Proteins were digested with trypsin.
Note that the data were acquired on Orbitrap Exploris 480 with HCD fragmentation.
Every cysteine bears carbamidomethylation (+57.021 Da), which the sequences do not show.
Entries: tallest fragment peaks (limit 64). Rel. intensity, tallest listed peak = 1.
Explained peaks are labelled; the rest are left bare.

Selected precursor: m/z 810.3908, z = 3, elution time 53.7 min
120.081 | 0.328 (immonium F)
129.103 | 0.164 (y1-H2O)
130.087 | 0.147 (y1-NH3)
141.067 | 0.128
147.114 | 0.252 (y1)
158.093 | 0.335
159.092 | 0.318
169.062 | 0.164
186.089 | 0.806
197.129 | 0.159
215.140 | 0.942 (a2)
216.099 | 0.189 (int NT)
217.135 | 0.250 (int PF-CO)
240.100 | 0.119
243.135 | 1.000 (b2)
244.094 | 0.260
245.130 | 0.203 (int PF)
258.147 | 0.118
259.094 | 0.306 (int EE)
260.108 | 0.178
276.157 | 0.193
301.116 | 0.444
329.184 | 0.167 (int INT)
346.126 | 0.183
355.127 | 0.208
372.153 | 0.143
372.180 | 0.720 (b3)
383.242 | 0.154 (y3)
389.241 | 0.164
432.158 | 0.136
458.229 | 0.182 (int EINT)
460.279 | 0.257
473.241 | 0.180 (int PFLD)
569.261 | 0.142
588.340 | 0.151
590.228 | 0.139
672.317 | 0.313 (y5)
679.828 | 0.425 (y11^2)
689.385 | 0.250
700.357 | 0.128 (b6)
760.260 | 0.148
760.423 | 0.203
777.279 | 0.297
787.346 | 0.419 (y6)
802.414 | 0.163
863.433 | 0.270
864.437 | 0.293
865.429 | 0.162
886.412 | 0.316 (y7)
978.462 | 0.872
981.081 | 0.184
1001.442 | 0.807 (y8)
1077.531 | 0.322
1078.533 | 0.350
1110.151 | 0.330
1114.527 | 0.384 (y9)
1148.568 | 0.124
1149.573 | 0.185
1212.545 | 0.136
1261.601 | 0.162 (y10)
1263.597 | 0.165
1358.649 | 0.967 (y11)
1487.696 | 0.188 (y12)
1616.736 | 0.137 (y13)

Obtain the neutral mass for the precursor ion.
Taking the proton mass 1.00728 off the m/z and then multiplying by 3 gives 2428.151 Da.

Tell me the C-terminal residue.
Lysine, i.e. K.

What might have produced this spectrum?
- LEEINTLEEPFLDVDCEHVK | very high, 99%